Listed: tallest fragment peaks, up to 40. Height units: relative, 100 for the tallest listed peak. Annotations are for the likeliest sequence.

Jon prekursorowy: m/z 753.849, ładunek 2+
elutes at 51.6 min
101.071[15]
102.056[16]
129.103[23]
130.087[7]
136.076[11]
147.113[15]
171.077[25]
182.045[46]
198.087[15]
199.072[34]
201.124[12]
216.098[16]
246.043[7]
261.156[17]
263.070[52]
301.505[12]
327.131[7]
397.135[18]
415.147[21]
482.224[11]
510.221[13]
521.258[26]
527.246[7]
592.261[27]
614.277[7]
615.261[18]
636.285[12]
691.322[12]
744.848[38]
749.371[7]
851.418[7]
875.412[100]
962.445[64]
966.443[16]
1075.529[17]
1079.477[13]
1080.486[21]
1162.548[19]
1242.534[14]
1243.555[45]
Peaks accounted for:
| m/z | ion |
|---|---|
| 147.113 | y1 |
| 261.156 | y2 |
| 592.261 | y5 |
| 691.322 | y6 |
| 875.412 | y8 |
| 962.445 | y9 |
| 1075.529 | y10 |
| 216.098 | b2 |
| 129.103 | y1-H2O |
| 130.087 | y1-NH3 |
| 198.087 | b2-H2O |
| 199.072 | b2-NH3 |
| 327.131 | b3-H2O |
| 415.147 | b4-NH3 |
| 527.246 | b5-H2O |
| 614.277 | b6-H2O |
| 615.261 | b6-NH3 |
| 101.071 | a1 |
| 744.848 | precursor-H2O++ |
| 201.124 | internal-SL |
| 102.056 | imm. E |
Top candidate: QSESLSPSVSEDNK
Certainty: confident, 99%
PTMs: none; Formula: C60H99N17O28; Share of listed intensity explained: 57%; Bonds covered: 8 of 13; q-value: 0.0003; Observed mass: 1505.683 Da; Order not fixed by the main ion series: Q1-S2, E3-S4, P7-S8, S10-D12

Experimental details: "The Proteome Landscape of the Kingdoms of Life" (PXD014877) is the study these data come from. The sample: organism: Gallus gallus; fraction: high-pH fraction 7. Proteolysis: trypsin. Measured on Q Exactive (HCD).